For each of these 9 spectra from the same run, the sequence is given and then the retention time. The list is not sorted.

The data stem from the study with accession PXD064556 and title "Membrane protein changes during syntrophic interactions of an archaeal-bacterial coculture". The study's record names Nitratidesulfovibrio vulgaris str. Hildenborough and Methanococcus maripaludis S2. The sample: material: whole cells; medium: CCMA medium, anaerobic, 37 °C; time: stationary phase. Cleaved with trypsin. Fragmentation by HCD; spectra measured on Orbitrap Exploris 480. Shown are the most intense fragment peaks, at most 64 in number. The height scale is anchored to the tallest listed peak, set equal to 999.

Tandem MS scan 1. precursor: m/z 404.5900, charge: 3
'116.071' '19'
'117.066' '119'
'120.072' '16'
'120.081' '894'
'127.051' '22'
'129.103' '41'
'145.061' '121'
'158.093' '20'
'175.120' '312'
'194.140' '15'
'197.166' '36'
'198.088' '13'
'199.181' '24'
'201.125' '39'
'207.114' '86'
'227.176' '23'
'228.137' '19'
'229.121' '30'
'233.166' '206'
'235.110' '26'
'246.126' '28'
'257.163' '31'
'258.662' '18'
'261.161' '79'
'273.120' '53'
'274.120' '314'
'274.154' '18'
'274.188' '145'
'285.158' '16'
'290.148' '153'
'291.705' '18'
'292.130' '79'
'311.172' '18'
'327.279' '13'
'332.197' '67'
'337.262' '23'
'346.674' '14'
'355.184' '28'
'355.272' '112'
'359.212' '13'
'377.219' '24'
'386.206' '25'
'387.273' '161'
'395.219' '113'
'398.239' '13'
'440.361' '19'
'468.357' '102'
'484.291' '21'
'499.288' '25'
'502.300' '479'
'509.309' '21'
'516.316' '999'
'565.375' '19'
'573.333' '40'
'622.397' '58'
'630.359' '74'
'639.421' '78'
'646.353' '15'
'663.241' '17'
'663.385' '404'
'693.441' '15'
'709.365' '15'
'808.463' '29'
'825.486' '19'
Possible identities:
#1 KLILNGADIVR, probability 0.99
Fragment assignments: {"158.09": "y1-NH3", "175.12": "y1", "194.14": "y3(2+)", "257.16": "y2-NH3", "274.19": "y2", "285.16": "int LNG", "291.71": "b5(2+)", "327.28": "a3", "337.26": "b3-H2O", "355.27": "b3", "387.27": "y3", "398.24": "int ILNG", "440.36": "a4", "468.36": "b4", "484.29": "y4-H2O", "502.30": "y4", "565.38": "b5-NH3", "573.33": "y5", "622.40": "b6-NH3", "630.36": "y6", "639.42": "b6", "808.46": "b8-NH3", "825.49": "b8"}
Retention time: 23.3 min

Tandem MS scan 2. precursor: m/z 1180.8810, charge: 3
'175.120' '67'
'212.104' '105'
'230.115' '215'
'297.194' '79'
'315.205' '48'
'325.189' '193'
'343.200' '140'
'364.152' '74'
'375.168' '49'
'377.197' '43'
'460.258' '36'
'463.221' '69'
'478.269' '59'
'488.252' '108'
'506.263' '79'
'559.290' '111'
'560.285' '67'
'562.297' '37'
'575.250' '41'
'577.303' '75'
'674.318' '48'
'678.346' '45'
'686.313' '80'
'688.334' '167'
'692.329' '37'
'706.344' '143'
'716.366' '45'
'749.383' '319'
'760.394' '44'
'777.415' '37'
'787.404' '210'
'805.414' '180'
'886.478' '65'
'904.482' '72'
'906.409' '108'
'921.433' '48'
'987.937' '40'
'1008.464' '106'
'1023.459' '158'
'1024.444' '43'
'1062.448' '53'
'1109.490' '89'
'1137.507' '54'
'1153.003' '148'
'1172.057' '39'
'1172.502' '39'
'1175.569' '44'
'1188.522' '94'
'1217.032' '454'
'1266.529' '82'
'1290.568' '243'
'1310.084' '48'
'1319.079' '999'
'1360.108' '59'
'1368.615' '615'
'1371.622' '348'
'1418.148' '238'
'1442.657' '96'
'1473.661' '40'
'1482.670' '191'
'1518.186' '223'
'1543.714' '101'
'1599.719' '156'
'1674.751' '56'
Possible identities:
#1 GATIYAEVVGFGASGDAYHMTAPHESGDGMALAMR, probability 0.99
Fragment assignments: {"175.12": "y1", "212.10": "b3-H2O", "230.12": "b3", "315.21": "a4", "325.19": "b4-H2O", "343.20": "b4", "364.15": "int YAE", "377.20": "y3", "463.22": "int YAEV", "478.27": "a5", "488.25": "b5-H2O", "506.26": "b5", "559.29": "b6-H2O", "577.30": "b6", "678.35": "a7", "686.31": "y13(2+)", "688.33": "b7-H2O", "706.34": "b7", "749.38": "y7", "777.42": "a8", "787.40": "b8-H2O", "805.41": "b8", "886.48": "b9-H2O", "904.48": "b9", "906.41": "y17(2+)", "921.43": "y9", "987.94": "y18(2+)", "1008.46": "y10", "1023.46": "y19(2+)", "1109.49": "y21(2+)", "1137.51": "y11", "1153.00": "y22(2+)", "1188.52": "y23(2+)", "1217.03": "y24(2+)", "1290.57": "y25(2+)", "1310.08": "y26-H2O(2+)", "1319.08": "y26(2+)", "1360.11": "y27-NH3(2+)", "1368.62": "y27(2+)", "1371.62": "y13", "1418.15": "y28(2+)", "1442.66": "y14", "1473.66": "y29-H2O(2+)", "1482.67": "y29(2+)", "1518.19": "y30(2+)", "1543.71": "y15", "1599.72": "y31(2+)", "1674.75": "y16"}
Retention time: 36.3 min

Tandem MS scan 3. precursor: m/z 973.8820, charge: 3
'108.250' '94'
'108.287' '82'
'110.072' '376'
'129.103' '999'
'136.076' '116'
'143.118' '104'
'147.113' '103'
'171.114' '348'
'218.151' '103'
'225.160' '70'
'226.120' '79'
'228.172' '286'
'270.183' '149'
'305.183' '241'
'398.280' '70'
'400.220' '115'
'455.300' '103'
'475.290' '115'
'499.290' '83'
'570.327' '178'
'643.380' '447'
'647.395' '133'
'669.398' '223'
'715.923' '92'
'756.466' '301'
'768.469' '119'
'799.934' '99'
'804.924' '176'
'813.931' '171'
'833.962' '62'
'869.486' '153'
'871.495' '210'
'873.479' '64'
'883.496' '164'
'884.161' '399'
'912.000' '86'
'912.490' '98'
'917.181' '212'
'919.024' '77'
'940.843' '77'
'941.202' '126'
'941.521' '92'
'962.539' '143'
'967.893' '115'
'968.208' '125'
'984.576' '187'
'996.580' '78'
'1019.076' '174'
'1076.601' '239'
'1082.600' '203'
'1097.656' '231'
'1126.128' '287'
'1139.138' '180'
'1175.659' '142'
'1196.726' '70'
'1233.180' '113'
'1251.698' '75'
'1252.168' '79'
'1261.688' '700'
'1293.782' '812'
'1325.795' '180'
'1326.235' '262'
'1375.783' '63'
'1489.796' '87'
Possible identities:
#1 VAVKGDVVDLSVGYSHPVLIDLPAGISAK, probability 0.99
Fragment assignments: {"110.07": "imm(H)", "129.10": "y1-H2O", "136.08": "imm(Y)", "143.12": "a2", "147.11": "y1", "171.11": "b2", "218.15": "y2", "226.12": "int PAG", "228.17": "int VK", "270.18": "b3", "305.18": "y3", "398.28": "b4", "400.22": "int VKGD", "455.30": "b5", "475.29": "y5", "570.33": "b6", "643.38": "y7", "647.40": "y13(2+)", "669.40": "b7", "715.92": "y14(2+)", "756.47": "y8", "768.47": "b8", "804.92": "b16-H2O(2+)", "813.93": "b16(2+)", "869.49": "y17(2+)", "871.50": "y9", "883.50": "b9", "884.16": "y26(3+)", "912.00": "b18(2+)", "917.18": "y27(3+)", "919.02": "y18(2+)", "962.54": "y19(2+)", "968.21": "p-NH3(3+)", "984.58": "y10", "996.58": "b10", "1019.08": "y20(2+)", "1076.60": "y21(2+)", "1082.60": "b21(2+)", "1097.66": "y11", "1126.13": "y22(2+)", "1139.14": "b22(2+)", "1175.66": "y23(2+)", "1196.73": "y12", "1233.18": "y24(2+)", "1251.70": "b25(2+)", "1261.69": "y25(2+)", "1293.78": "y13", "1489.80": "b15"}
Retention time: 35.9 min

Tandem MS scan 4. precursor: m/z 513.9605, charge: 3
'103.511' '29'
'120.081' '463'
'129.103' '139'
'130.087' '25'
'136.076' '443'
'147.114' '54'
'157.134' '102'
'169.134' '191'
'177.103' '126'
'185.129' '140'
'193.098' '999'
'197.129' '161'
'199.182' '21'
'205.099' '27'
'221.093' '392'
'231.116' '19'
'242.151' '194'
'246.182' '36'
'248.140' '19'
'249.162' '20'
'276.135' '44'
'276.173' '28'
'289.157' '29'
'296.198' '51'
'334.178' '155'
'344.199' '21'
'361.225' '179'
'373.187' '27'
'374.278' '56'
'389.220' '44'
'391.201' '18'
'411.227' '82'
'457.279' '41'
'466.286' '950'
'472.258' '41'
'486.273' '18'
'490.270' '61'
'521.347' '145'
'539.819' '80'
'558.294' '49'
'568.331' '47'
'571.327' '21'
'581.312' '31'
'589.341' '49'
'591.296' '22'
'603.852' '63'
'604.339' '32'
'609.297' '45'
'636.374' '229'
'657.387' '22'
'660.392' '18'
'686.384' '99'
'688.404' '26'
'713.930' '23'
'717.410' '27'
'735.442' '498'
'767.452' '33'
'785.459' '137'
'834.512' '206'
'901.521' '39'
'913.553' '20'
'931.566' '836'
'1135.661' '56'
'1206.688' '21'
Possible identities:
#1 GYLAGFPVVDFKVK, probability 0.99
Fragment assignments: {"120.08": "imm(F)", "129.10": "y1-H2O", "130.09": "y1-NH3", "136.08": "imm(Y)", "147.11": "y1", "157.13": "int LA-CO", "169.13": "int PV-CO", "177.10": "int GF-CO", "185.13": "int LA", "193.10": "a2", "197.13": "int PV", "205.10": "int GF", "221.09": "b2", "242.15": "int LAG", "246.18": "y2", "276.14": "int AGF", "276.17": "int FK", "296.20": "int PVV", "334.18": "b3", "344.20": "int FPV", "373.19": "int AGFP", "374.28": "y3", "389.22": "int LAGF", "391.20": "int DFK", "411.23": "int PVVD", "457.28": "y8-H2O(2+)", "466.29": "y8(2+)", "490.27": "int VDFK", "521.35": "y4", "539.82": "y9(2+)", "558.29": "int PVVDF", "568.33": "y10(2+)", "591.30": "b6-H2O", "603.85": "y11(2+)", "636.37": "y5", "660.39": "y12(2+)", "735.44": "y6", "834.51": "y7", "913.55": "y8-H2O", "931.57": "y8", "1135.66": "y10", "1206.69": "y11"}
Retention time: 35.8 min

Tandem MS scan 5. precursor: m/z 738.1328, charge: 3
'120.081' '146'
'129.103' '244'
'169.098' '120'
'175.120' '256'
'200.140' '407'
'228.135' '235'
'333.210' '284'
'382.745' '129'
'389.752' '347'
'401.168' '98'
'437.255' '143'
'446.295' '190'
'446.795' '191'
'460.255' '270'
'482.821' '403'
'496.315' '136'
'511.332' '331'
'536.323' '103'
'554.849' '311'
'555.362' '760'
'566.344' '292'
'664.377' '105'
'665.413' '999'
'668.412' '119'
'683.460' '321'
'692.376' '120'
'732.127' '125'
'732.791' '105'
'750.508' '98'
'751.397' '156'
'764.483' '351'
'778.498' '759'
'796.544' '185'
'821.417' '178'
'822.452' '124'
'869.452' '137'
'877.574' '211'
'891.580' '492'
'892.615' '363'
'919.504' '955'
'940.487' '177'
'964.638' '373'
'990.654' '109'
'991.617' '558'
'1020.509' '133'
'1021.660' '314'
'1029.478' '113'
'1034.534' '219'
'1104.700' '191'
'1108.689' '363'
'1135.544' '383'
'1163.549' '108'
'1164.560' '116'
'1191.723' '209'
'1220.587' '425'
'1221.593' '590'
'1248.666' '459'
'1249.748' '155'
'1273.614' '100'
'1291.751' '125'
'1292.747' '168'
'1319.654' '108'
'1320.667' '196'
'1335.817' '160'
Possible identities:
#1 RPLLANVIGGLSGPAIKPVALR, probability 0.99
Fragment assignments: {"169.10": "int PA", "175.12": "y1", "228.14": "int IGG", "333.21": "b6(2+)", "382.75": "b7(2+)", "482.82": "y9(2+)", "511.33": "y10(2+)", "554.85": "y11(2+)", "555.36": "y5", "665.41": "b6", "668.41": "y14(2+)", "683.46": "y6", "732.13": "p-H2O(3+)", "764.48": "b7", "796.54": "y7", "877.57": "b8", "964.64": "y9", "991.62": "b10", "1021.66": "y10", "1104.70": "b11", "1108.69": "y11", "1191.72": "b12", "1335.82": "y14"}
Apparently also in the isolation window: RAPGLAVILVGEDPASQVYVR (3+), giving y3 437.26, y4 536.32, b6 566.34, y5 664.38, b8 778.50, y7 822.45, b9 891.58, y8 919.50, b10 990.65, y9 1034.53, b13 1291.75
Retention time: 34.9 min

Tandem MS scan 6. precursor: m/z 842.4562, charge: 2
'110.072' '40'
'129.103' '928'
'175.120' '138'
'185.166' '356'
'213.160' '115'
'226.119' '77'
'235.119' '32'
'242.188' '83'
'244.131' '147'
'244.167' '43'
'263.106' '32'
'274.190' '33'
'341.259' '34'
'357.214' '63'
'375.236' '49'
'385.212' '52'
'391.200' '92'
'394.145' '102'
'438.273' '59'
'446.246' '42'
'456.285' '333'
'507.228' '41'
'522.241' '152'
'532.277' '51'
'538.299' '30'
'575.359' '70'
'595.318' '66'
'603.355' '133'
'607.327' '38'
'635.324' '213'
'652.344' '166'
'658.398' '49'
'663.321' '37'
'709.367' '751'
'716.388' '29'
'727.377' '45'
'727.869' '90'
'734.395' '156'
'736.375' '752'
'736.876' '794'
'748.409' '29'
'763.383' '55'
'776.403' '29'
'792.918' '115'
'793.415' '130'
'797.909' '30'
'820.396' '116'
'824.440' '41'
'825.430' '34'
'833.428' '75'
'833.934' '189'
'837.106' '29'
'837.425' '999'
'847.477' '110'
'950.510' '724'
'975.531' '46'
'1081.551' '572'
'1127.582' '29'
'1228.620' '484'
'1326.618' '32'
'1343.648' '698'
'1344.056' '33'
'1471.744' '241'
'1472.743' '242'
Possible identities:
#1 VIKDFMIQGGGYTVR, probability 0.99
Fragment assignments: {"175.12": "y1", "185.17": "a2", "213.16": "b2", "242.19": "int IK", "244.13": "int KD", "263.11": "int DF", "274.19": "y2", "341.26": "b3", "357.21": "int IKD", "375.24": "y3", "391.20": "int KDF", "394.15": "int DFM", "438.27": "b4-H2O", "456.29": "b4", "507.23": "int DFMI", "522.24": "int KDFM", "532.28": "y10-H2O(2+)", "538.30": "y4", "575.36": "a5", "595.32": "y5", "603.36": "b5", "635.32": "y6-NH3", "652.34": "y6", "663.32": "y12-H2O(2+)", "709.37": "y7", "716.39": "b6-H2O", "727.38": "y13-H2O(2+)", "727.87": "y13-NH3(2+)", "734.40": "b6", "736.38": "y13(2+)", "736.88": "y13(2+) isotope", "792.92": "y14(2+)", "793.42": "y14(2+) isotope", "820.40": "y8-NH3", "833.93": "p-NH3(2+)", "837.43": "y8", "847.48": "b7", "950.51": "y9", "975.53": "b8", "1081.55": "y10", "1228.62": "y11", "1326.62": "y12-NH3", "1343.65": "y12", "1471.74": "y13", "1472.74": "y13 isotope"}
Retention time: 27.2 min

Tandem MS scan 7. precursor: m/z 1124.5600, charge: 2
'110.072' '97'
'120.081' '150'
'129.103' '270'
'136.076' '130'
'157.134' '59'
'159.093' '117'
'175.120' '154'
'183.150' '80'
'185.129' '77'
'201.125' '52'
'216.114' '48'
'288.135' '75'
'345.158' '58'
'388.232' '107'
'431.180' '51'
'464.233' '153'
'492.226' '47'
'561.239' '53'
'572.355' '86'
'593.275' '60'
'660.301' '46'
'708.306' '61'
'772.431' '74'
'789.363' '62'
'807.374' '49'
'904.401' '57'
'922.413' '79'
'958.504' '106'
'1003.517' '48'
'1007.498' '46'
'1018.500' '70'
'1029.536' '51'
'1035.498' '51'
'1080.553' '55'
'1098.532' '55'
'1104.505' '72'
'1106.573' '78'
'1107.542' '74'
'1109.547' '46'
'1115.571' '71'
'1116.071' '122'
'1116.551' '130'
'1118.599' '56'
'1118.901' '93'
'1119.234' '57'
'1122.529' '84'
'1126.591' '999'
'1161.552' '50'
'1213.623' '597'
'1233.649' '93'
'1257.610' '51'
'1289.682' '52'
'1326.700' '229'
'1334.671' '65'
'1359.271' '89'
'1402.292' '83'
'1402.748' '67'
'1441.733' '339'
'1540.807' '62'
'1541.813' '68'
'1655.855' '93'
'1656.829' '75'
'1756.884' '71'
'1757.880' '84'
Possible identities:
#1 FTGWTDVDLSPAGEAEALAAAR, probability 0.99
Fragment assignments: {"120.08": "imm(F)", "157.13": "int AL-CO", "159.09": "imm(W)", "175.12": "y1", "185.13": "int AL", "201.13": "int LS", "288.14": "b3-H2O", "345.16": "int TGW", "388.23": "y4", "431.18": "int TDVD", "464.23": "a4", "492.23": "b4", "572.36": "y6", "593.28": "b5", "708.31": "b6", "772.43": "y8", "789.36": "b7-H2O", "807.37": "b7", "904.40": "b8-H2O", "922.41": "b8", "958.50": "y10", "1029.54": "y11", "1035.50": "b9", "1104.51": "b10-H2O", "1122.53": "b10", "1126.59": "y12", "1213.62": "y13", "1326.70": "y14", "1441.73": "y15", "1540.81": "y16", "1541.81": "y16 isotope", "1655.86": "y17", "1756.88": "y18", "1757.88": "y18 isotope"}
Retention time: 41.5 min

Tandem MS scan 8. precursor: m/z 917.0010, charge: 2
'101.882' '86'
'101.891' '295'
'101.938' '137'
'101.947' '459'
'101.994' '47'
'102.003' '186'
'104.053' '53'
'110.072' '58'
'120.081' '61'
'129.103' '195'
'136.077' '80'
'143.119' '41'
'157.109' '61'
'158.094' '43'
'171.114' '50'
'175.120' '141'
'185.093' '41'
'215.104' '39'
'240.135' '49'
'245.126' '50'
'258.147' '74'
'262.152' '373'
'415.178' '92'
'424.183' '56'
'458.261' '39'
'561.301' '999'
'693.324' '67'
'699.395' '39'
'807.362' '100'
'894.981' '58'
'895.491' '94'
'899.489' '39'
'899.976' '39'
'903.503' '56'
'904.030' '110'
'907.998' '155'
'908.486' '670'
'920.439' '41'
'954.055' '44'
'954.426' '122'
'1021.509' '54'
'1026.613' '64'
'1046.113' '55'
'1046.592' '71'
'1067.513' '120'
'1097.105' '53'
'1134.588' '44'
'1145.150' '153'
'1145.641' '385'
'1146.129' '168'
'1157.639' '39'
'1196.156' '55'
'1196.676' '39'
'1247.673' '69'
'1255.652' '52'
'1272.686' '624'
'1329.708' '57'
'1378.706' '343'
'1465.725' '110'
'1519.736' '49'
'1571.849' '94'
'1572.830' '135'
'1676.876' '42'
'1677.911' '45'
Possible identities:
#1 RMVAQLLTLMDGLESR, probability 0.99
Fragment assignments: {"104.05": "imm(M)", "143.12": "int VA-CO", "157.11": "y1-H2O", "158.09": "y1-NH3", "171.11": "int VA", "175.12": "y1", "245.13": "y2-NH3", "262.15": "y2", "458.26": "b4", "561.30": "y5", "699.40": "b6", "807.36": "y7", "908.00": "p-H2O(2+)", "908.49": "p-NH3(2+)", "920.44": "y8", "1021.51": "y9", "1026.61": "b9", "1134.59": "y10", "1157.64": "b10", "1247.67": "y11", "1255.65": "b11-NH3", "1272.69": "b11", "1329.71": "b12", "1571.85": "b14", "1676.88": "y15"}
Retention time: 42.4 min

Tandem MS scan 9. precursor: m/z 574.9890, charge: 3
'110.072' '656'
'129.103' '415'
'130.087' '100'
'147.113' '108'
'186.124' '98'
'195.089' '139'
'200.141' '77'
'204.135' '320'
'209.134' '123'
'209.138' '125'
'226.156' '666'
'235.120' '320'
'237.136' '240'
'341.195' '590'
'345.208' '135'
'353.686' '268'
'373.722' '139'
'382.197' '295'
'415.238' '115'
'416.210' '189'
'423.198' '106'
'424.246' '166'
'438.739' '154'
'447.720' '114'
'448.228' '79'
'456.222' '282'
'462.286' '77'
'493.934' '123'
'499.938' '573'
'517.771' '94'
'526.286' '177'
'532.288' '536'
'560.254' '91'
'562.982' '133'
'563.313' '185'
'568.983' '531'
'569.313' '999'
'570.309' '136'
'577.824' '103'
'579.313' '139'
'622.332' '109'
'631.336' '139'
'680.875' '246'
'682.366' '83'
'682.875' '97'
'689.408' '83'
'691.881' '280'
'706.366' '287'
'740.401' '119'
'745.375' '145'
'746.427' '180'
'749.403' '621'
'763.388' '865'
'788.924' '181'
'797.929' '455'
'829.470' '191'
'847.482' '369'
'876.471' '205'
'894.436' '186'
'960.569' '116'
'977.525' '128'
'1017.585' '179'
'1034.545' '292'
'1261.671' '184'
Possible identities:
#1 KPHVNIGTIGHIDHGK, probability 0.99
Fragment assignments: {"110.07": "imm(H)", "129.10": "y1-H2O", "130.09": "y1-NH3", "147.11": "y1", "186.12": "y2-H2O", "195.09": "int GH", "204.14": "y2", "209.14": "int HV-CO", "226.16": "b2", "235.12": "int PH", "237.14": "int HV", "341.20": "y3", "345.21": "b6(2+)", "353.69": "y6(2+)", "373.72": "b7(2+)", "382.20": "y7(2+)", "415.24": "b8-H2O(2+)", "423.20": "int GHID", "424.25": "b8(2+)", "438.74": "y8(2+)", "456.22": "y4", "462.29": "b4", "499.94": "y14(3+)", "517.77": "y10(2+)", "532.29": "y15(3+)", "568.98": "p-H2O(3+)", "569.31": "y5", "577.82": "b11(2+)", "622.33": "y12-H2O(2+)", "631.34": "y12(2+)", "680.88": "y13(2+)", "682.88": "b13-H2O(2+)", "689.41": "b6", "691.88": "b13(2+)", "706.37": "y6", "740.40": "y14-H2O(2+)", "745.38": "y7-H2O", "746.43": "b7", "749.40": "y14(2+)", "763.39": "y7", "788.92": "b15(2+)", "797.93": "y15(2+)", "829.47": "b8-H2O", "847.48": "b8", "876.47": "y8", "960.57": "b9", "977.53": "y9", "1017.59": "b10", "1034.55": "y10", "1261.67": "y12"}
Retention time: 11.7 min